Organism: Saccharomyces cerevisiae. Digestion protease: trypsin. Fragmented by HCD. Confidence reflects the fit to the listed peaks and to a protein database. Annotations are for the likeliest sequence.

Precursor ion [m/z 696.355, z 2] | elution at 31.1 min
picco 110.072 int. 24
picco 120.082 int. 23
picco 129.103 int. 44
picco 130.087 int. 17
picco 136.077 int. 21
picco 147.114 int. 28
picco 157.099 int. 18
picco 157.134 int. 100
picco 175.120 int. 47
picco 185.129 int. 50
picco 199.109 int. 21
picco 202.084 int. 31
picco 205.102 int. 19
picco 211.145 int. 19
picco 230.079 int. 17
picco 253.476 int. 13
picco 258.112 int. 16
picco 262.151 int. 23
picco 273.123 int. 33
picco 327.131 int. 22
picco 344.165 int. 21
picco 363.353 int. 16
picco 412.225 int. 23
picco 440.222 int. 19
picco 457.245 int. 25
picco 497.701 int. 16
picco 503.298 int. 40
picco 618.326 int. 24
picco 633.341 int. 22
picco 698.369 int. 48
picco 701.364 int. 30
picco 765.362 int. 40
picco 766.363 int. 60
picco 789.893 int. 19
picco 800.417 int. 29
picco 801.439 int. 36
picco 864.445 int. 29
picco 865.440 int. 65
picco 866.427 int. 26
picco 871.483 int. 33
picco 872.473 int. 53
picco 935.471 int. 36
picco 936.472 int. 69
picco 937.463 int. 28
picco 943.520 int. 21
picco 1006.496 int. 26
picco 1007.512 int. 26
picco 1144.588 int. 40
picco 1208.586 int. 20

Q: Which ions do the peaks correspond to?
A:
175.120 → y1 +R
262.151 → y2 +S
503.298 → y4 +LQ
618.326 → y5 +D
765.362 → y6 +M(ox)
935.471 → y8 +AV
1006.496 → y9 +A
185.129 → b2 +AL
457.245 → b5 +SNA
701.364 → y6-64
440.222 → b5-17
157.134 → a2
273.123 → int(SNA)

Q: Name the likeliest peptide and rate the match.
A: ALSNAAVM(ox)DLQSR
Confidence: near certain

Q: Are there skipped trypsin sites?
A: Zero missed sites.

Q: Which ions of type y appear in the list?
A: y1, y2, y4, y5, y6, y8 and y9.

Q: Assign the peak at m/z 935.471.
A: At m/z 935.471 the ion is y8, which denotes the last 8 residues (AVMDLQSR), charge 1+.

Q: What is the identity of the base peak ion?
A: mz=157.134; ion=a2; description=the first 2 residues (AL), charge 1+, minus CO